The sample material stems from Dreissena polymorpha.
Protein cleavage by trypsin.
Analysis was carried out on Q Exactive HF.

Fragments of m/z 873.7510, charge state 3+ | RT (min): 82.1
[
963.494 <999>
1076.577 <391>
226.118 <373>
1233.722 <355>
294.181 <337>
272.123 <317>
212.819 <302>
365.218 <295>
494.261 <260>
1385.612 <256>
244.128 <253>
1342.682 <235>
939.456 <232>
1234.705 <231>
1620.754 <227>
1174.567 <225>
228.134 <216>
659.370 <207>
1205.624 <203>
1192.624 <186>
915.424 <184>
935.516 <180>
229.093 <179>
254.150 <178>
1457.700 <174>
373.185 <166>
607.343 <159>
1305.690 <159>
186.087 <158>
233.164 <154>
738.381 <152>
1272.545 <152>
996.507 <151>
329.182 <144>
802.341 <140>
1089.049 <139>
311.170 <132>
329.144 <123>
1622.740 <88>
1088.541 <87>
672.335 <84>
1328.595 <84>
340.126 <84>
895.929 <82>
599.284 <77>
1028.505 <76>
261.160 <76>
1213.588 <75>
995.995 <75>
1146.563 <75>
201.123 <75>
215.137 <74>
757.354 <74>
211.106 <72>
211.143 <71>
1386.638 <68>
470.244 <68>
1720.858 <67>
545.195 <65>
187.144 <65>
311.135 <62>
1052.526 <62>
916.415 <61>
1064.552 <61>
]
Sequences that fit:
  DGVGDGQLSAVYDHELPQMLEAFK, probability 0.99
PTMs: none
Elemental formula: C115H175N29O39S
Error: -0.4 ppm
Taxon: Dreissena polymorpha
Measured neutral mass: 2618.231 Da
Identified fragments: 186.087 = GQ internal, 201.123 = LS internal, 211.143 = LP internal, 226.118 = PQ internal, 244.128 = a3+, 272.123 = b3+, 294.181 = y2+, 311.135 = b4-H2O+, 329.144 = b4+, 365.218 = y3+, 470.244 = LPQM internal, 494.261 = y4+, 545.195 = YDHE internal, 599.284 = PQMLE internal, 607.343 = y5+, 738.381 = y6+, 895.929 = y15++, 939.456 = y16++, 963.494 = y8+, 995.995 = y17++, 1076.577 = y9+, 1088.541 = y19++, 1089.049 = y19++ 13C, 1174.567 = y21++, 1205.624 = y10+, 1342.682 = y11+, 1457.700 = y12+, 1620.754 = y13+
Likely also present: VQTLLQEYLGGVELGK [z=2] - 228.134 = b2+, 329.182 = b3+, 659.370 = y7+, 935.516 = y9+, 1192.624 = y11+